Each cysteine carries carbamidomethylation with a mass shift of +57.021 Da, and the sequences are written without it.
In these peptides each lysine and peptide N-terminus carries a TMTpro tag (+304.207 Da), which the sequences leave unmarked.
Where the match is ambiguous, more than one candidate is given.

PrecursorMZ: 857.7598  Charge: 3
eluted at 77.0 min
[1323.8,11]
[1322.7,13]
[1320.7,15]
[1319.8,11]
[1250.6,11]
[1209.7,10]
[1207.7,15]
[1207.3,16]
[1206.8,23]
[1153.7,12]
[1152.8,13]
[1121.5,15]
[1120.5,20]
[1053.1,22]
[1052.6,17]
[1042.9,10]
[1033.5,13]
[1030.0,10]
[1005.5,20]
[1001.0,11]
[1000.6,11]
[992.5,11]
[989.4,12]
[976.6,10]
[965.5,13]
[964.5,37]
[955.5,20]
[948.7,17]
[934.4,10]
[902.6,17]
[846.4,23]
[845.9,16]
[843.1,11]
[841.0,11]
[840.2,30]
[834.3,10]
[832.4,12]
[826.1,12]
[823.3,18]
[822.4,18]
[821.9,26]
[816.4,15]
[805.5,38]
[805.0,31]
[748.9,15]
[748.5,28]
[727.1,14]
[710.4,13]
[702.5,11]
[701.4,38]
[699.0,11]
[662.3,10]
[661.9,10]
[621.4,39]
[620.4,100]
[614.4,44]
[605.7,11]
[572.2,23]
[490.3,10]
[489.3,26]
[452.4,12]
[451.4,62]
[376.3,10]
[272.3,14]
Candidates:
* AIMPGQSYGLEDGSCSYK (secure)
Chemical formula: C99[13C]14H177N23[15N]4O36S2; Monoisotopic mass: 2570.2642 Da; Bonds covered: 12 of 17; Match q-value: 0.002; Protein match: Heterogeneous nuclear ribonucleoprotein L (HNRNPL, P14866); Residues: 458-475; Precursor neutral mass: 2570.258 Da; Specificity: one end was not made by the enzyme
Fragment matches: 376.3 b1; 451.4 y1; 452.4 y1 isotope; 489.3 b2; 490.3 b2 isotope; 614.4 y2; 620.4 b3; 621.4 b3 isotope; 661.9 b10²⁺; 701.4 y3; 702.5 y3 isotope; 710.4 y10²⁺; 902.6 b6; 976.6 y15²⁺; 1005.5 y6; 1120.5 y7; 1121.5 y7 isotope; 1152.8 b8; 1209.7 b9; 1322.7 b10; 1323.8 b10 isotope

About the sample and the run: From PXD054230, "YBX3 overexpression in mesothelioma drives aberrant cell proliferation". The sample material stems from Homo sapiens. Experimental condition: material: cultured cells; extract: OOPS interface (RNA-bound proteins); mixed conditions: mesothelioma patient-derived cell lines 7T, 8T, 13T and healthy primary control cells. Digestion protease: trypsin. Mass spectrometer: Orbitrap Fusion Lumos. Fragmentation method: CID. MS2 resolution: low (0.5 m/z tolerance).